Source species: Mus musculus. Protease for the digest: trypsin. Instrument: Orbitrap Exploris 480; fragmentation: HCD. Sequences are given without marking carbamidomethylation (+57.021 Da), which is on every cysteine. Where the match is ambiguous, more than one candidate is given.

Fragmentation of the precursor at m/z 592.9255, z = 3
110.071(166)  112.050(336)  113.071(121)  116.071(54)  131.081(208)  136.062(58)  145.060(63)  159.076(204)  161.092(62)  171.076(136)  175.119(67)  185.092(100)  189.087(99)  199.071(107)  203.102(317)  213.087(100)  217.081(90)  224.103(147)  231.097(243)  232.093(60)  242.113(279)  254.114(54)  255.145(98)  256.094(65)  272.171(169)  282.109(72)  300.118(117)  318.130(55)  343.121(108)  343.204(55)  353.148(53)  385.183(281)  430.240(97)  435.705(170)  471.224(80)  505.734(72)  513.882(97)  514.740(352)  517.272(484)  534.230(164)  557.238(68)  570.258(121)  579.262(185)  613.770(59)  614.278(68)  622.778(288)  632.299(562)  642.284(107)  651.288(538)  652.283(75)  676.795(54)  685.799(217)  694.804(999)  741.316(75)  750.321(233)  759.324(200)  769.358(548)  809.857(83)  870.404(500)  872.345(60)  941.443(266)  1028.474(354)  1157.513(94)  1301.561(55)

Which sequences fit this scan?
ASTESGSESATHDSSAPR [high, 99%]

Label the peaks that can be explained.
110.071 is imm(H) | 131.081 is a2 | 145.060 is int(SG) | 159.076 is b2 | 161.092 is int(ST-CO) | 171.076 is int(ST-H2O) | 175.119 is y1 | 189.087 is int(ST) | 199.071 is int(ES-H2O) | 203.102 is int(TE-CO) | 213.087 is int(TE-H2O) | 217.081 is int(ES) | 231.097 is int(TE) | 232.093 is int(SGS) | 242.113 is b3-H2O | 255.145 is y2-NH3 | 272.171 is y2 | 300.118 is int(STE-H2O) | 318.130 is int(STE) | 385.183 is y7^2+ | 430.240 is y4 | 435.705 is y8^2+ | 471.224 is y9^2+ | 505.734 is y10-H2O^2+ | 514.740 is y10^2+ | 517.272 is y5 | 570.258 is y11-H2O^2+ | 579.262 is y11^2+ | 613.770 is y12-H2O^2+ | 622.778 is y12^2+ | 632.299 is y6 | 642.284 is y13-H2O^2+ | 651.288 is y13^2+ | 685.799 is y14-H2O^2+ | 694.804 is y14^2+ | 750.321 is y15-H2O^2+ | 759.324 is y15^2+ | 769.358 is y7 | 870.404 is y8 | 941.443 is y9 | 1028.474 is y10 | 1157.513 is y11 | 1301.561 is y13

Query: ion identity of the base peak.
That peak, m/z 694.804, is y14^2+: the last 14 residues (SGSESATHDSSAPR), charge 2+.